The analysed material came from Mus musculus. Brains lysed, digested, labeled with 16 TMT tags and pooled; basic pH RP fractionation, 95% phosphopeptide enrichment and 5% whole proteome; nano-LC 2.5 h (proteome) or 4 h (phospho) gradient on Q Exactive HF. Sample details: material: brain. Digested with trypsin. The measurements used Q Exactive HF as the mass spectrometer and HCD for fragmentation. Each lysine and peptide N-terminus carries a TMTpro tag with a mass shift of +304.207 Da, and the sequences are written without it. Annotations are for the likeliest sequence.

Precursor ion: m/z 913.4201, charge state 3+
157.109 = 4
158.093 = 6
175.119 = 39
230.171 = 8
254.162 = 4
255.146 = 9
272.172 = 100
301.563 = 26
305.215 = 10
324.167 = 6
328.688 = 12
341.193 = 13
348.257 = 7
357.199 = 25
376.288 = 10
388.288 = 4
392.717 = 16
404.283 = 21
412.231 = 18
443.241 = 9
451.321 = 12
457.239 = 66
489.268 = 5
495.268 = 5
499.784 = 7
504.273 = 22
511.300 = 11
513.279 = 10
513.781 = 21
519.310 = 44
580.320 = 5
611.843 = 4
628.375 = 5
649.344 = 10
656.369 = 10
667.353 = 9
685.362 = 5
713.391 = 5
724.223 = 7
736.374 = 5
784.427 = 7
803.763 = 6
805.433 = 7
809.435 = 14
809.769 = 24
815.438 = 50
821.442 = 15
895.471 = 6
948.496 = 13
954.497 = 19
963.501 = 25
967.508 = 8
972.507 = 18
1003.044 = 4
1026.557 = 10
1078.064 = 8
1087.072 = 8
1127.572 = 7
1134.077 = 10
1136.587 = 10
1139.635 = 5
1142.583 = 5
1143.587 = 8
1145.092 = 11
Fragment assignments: 157.11 = y1-H2O, 158.09 = y1-NH3, 175.12 = y1, 254.16 = y2-H2O, 255.15 = y2-NH3, 272.17 = y2, 305.22 = cleaved tag, 328.69 = b3++, 341.19 = y3-H3PO4, 357.20 = b4++, 376.29 = a1, 392.72 = b5++, 404.28 = b1, 412.23 = y4-H3PO4, 457.24 = b6++, 511.30 = y5-H3PO4, 513.28 = y10-H3PO4++, 513.78 = b7++, 519.31 = b2, 611.84 = b9-H3PO4++, 628.38 = a3, 656.37 = b3, 685.36 = y7-H3PO4, 713.39 = b4, 784.43 = b5, 1026.56 = b7, 1139.64 = b8
Leading candidate: VDHGAEIIT(ph)QS(ph)PSRSSVAS(ph)PR (85%); VDHGAEIIT(ph)QSPS(ph)RSSVAS(ph)PR (5%)
The peaks do not settle the modification site.
Molecular formula: C99[13C]7H180N31[15N]2O45P3
Calculated mass: 2737.2199 Da
Matched intensity: 54%
Bonds covered: 10 of 20
Source protein: Microtubule-associated protein 2 (Map2, P20357)